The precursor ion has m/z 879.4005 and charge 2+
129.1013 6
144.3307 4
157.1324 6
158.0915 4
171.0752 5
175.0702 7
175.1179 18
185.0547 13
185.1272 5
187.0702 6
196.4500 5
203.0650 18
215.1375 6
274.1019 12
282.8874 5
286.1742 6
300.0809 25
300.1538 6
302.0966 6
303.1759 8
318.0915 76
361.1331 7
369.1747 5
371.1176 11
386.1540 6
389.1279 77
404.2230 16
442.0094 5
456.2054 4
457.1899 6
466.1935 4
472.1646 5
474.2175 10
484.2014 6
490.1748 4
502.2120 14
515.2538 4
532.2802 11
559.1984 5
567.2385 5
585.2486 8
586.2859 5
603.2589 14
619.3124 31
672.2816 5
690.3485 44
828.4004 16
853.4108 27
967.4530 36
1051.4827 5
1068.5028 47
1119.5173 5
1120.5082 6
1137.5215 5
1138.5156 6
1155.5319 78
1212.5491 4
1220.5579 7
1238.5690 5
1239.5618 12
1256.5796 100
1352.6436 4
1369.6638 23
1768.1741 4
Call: DSDALTSTNYASQTQR - 99%
Modifications: none; Elemental formula: C70H112N22O31; Cleavages seen: 14 of 15; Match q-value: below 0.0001; Precursor neutral mass: 1756.786 Da
Peak annotations:
  175.1179 y1
  303.1759 y2
  404.2230 y3
  532.2802 y4
  619.3124 y5
  690.3485 y6
  853.4108 y7
  967.4530 y8
  1068.5028 y9
  1155.5319 y10
  1256.5796 y11
  1369.6638 y12
  203.0650 b2
  318.0915 b3
  389.1279 b4
  502.2120 b5
  603.2589 b6
  158.0915 y1-NH3
  515.2538 y4-NH3
  1051.4827 y9-NH3
  1137.5215 y10-H2O
  1138.5156 y10-NH3
  1238.5690 y11-H2O
  1239.5618 y11-NH3
  1352.6436 y12-NH3
  185.0547 b2-H2O
  300.0809 b3-H2O
  371.1176 b4-H2O
  484.2014 b5-H2O
  585.2486 b6-H2O
  672.2816 b7-H2O
  175.0702 a2
  361.1331 a4
  474.2175 a5
  157.1324 int AL-CO
  185.1272 int AL
  187.0702 int DA
  215.1375 int LT
  274.1019 int SDA
  286.1742 int ALT
  300.1538 int DAL
  466.1935 int STNY

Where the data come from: Taxon: Sparus aurata. The proteins underwent trypsin digestion. Run on Q Exactive.